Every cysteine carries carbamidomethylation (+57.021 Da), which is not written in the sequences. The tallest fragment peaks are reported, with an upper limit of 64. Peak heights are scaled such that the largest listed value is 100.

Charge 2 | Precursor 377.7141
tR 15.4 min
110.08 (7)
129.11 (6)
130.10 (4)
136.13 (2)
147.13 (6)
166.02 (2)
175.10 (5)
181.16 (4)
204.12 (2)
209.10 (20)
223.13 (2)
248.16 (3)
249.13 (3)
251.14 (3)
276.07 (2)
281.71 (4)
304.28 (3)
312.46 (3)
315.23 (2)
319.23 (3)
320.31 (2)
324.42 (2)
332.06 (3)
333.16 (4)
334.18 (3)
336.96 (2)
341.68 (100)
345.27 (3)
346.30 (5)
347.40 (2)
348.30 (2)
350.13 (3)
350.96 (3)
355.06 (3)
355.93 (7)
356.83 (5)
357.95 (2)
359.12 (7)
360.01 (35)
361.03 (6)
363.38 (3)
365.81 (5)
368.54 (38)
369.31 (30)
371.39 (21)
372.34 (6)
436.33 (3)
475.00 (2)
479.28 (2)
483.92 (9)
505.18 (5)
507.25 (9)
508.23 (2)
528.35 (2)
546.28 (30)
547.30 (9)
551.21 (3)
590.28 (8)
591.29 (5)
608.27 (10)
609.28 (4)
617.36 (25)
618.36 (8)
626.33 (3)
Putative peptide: HALNATK
Reliability: 0.95
Other possibilities: -
Protein match: Large ribosomal subunit protein bL28 (rpmB, P0A7M4)
Residues: 20-26
Precursor neutral mass: 753.414 Da
Cleavage: one end was not made by the enzyme
Order taken from the database: L3-N4
Explained peaks: y1 147.13 | y2 248.16 | y3 319.23 | y5 546.28 | y6 617.36 | b2 209.10 | b5 507.25 | b6 608.27 | y1-H2O 129.11 | y5-H2O 528.35 | b6-H2O 590.28 | a2 181.16 | p-H2O++ 368.54 | b5 isotope 508.23 | y5 isotope 547.30 | b6 isotope 609.28 | y6 isotope 618.36

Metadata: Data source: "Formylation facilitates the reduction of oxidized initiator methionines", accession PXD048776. The sample was prepared from Escherichia coli. Experimental condition: method: C18 nanoLC, Orbitrap Fusion Lumos, positive mode, DDA CID. The protein sample was treated with trypsin for digestion. Spectra were acquired by CID fragmentation. Fragment masses are of low resolution, good to about 0.5 m/z.